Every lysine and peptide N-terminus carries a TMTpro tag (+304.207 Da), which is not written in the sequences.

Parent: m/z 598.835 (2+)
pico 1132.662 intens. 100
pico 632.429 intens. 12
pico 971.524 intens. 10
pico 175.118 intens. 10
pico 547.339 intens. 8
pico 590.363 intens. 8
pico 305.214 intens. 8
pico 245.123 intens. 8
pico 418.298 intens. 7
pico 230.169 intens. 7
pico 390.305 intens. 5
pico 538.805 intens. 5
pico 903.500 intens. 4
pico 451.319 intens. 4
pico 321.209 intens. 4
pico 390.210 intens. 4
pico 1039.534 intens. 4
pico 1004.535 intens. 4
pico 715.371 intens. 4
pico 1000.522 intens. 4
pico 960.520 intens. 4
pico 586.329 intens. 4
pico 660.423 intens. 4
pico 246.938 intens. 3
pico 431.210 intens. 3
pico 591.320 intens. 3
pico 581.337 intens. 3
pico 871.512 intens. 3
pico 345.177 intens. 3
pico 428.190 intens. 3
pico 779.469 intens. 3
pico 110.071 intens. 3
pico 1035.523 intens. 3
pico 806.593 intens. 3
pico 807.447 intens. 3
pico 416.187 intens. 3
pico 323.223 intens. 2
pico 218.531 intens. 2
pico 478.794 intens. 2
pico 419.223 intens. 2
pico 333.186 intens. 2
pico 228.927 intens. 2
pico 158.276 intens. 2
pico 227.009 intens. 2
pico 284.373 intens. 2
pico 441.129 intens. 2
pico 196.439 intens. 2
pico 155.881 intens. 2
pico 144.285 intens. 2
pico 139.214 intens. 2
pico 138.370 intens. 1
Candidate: IEIM(+15.99)GASR [high, 99%]
Chemical formula: C44[13C]7H90N12[15N]2O16S
Calculated monoisotopic mass: 1195.6555 Da
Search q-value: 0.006
Protein match: Ryanodine receptor 1 (Ryr1, E9PZQ0)
Position in protein: 4184-4191
Species: Mus musculus
Observed mass: 1195.655 Da
Stretches of unproven order: A6-S7
What each peak is:
- y(1), 175.118
- y(2)-NH3, 245.123
- tag ion, 305.214
- y(3), 333.186
- y(4), 390.210
- a(1), 390.305
- b(1), 418.298
- b(2), 547.339
- y(6)-CH4SO, 586.329
- a(3), 632.429
- b(3), 660.423
- y(7)-CH4SO, 715.371
- b(7)-H2O, 1004.535

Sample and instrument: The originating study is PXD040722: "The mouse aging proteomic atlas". Taxonomy: Mus musculus. Tissue pulverised in liquid nitrogen; whole-tissue lysate in Laemmli buffer or low-soluble fraction after SDS/water washes; S-Trap trypsin digestion, TMT16plex labelling, high-pH RP fractionation; nano-LC C18 on Orbitrap Fusion Lumos, positive DDA. Sample conditions: strain: C57BL/6J; genotype: wild type; mixed in run: ages 6, 15, 24 and 30 months. Proteolysis was carried out with trypsin. The spectra were recorded on Orbitrap Fusion Lumos.